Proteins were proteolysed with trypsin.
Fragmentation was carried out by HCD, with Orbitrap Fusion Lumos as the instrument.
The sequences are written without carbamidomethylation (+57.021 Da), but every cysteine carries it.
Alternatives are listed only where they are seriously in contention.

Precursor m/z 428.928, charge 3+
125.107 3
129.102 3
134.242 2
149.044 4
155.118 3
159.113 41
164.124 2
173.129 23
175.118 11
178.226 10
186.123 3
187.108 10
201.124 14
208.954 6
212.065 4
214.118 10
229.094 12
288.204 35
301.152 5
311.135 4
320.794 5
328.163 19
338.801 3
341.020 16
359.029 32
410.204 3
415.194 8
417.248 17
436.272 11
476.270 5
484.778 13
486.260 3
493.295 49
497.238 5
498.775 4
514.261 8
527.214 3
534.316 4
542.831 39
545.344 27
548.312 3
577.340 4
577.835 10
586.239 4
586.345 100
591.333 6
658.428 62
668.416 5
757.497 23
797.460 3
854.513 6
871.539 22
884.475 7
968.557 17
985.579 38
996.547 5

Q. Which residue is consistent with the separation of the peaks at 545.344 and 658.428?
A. Observed 113.084, residue mass 113.084, matched to leucine or isoleucine (L/I).

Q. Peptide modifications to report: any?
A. No, there is none to report.

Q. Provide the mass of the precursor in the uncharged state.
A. 1283.762 Da = 3 × (m/z − 1.00728).

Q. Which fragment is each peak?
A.
mz,ion
159.113,internal-SV-CO
173.129,a2
175.118,y1
186.123,internal-VN-CO
187.108,internal-SV
201.124,b2
214.118,internal-VN
229.094,internal-NN
288.204,y2
301.152,internal-SVN
328.163,internal-VNN
415.194,internal-SVNN
417.248,y3
436.272,y7++
484.778,y8-NH3++
493.295,y8++
534.316,y9-NH3++
542.831,y9++
545.344,y4
577.340,y10-H2O++
577.835,y10-NH3++
586.345,y10++
658.428,y5
757.497,y6
854.513,y7-NH3
871.539,y7
968.557,y8-NH3
985.579,y8

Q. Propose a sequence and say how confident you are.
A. LSVNNVLKEIR
Match confidence: 0.99